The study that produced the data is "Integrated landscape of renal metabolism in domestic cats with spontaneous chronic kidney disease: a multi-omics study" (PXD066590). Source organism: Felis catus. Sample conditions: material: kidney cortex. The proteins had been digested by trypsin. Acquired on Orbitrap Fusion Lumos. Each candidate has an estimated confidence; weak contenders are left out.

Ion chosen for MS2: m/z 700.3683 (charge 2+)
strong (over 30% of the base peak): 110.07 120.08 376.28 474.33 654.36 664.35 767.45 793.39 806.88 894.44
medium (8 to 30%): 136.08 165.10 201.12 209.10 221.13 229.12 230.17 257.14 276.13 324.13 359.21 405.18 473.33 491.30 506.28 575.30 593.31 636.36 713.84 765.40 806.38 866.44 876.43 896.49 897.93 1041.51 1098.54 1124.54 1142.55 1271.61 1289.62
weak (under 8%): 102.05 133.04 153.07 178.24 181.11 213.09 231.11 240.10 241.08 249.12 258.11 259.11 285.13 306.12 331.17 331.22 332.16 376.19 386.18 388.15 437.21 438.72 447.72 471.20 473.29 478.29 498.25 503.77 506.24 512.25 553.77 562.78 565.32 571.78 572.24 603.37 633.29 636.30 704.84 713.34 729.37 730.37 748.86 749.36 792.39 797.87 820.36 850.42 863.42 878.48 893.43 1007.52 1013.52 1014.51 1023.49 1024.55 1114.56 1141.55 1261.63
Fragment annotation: y1 376.28, y2 491.30, y3 654.36, y4 767.45, y5 896.49, y6 1024.55, b2 229.12, b3 376.19, b5 633.29, y2-H2O 473.29, y3-H2O 636.36, y5-H2O 878.48, y6-NH3 1007.52, y6-H2O 2+ 503.77, a2 201.12, internal FQE 405.18, imm E 102.05, imm F 120.08, imm Y 136.08, tag ion 230.17
Matches:
- DIFQEIYDK(tmt) (confidence 0.99)
Mods: a TMT 6/10/11-plex tag on K9
Molecular formula: C62[13C]4H99N12[15N]O20
Precursor mass error: -1.0 ppm
Intensity explained: 31%
Bond coverage: 7 of 8
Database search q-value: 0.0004
Protein match: Isocitrate dehydrogenase [NADP] (IDH1, A0ABI7YFB6)
Protein's organism: Felis catus
Measured neutral mass: 1398.722 Da